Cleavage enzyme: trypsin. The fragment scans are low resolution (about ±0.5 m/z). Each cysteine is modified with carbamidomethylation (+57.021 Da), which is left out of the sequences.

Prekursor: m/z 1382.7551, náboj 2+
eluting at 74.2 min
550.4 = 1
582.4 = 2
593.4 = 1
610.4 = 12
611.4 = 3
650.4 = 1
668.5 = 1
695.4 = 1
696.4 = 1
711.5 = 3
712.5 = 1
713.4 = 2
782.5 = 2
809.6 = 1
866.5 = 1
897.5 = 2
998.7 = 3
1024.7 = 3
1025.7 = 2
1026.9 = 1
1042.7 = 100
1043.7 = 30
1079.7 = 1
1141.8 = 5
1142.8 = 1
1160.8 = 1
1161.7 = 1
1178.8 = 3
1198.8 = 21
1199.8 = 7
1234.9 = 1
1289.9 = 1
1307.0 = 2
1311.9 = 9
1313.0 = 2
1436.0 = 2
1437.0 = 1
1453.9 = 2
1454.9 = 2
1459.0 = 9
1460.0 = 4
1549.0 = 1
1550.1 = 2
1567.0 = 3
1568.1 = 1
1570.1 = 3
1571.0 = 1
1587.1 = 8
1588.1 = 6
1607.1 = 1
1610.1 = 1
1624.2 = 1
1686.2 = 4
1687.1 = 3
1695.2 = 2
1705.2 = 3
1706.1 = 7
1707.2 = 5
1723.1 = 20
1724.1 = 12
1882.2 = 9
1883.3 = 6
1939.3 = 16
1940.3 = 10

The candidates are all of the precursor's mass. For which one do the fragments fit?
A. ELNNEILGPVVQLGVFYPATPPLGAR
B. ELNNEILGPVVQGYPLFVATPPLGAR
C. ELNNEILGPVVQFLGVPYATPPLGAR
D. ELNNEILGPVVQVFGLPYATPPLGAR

Pick C, ELNNEILGPVVQFLGVPYATPPLGAR. Matched b and y ions: 15 for A, 15 for B, 21 for C and 16 for D.

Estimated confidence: near certain, 99%
Ions assigned:
y6: 610.4
y7: 711.5
y10: 1042.7
y11: 1141.8
y12: 1198.8
y13: 1311.9
y14: 1459.0
y15: 1587.1
y16: 1686.2
y18: 1882.2
y19: 1939.3
b10: 1079.7
b11: 1178.8
b13: 1453.9
b14: 1567.0
b16: 1723.1
y10-H2O: 1024.7
y15-NH3: 1570.1
b5-H2O: 582.4
b7-NH3: 809.6
b13-H2O: 1436.0
b14-H2O: 1549.0
b14-NH3: 1550.1
b16-NH3: 1706.1
y6 M+1: 611.4
y7 M+1: 712.5
y10 M+1: 1043.7
y11 M+1: 1142.8
y12 M+1: 1199.8
y13 M+1: 1313.0
b13 M+1: 1454.9
y14 M+1: 1460.0
b14 M+1: 1568.1
y15-NH3 M+1: 1571.0
y15 M+1: 1588.1
y16 M+1: 1687.1
b16-NH3 M+1: 1707.2
b16 M+1: 1724.1
y18 M+1: 1883.3
y19 M+1: 1940.3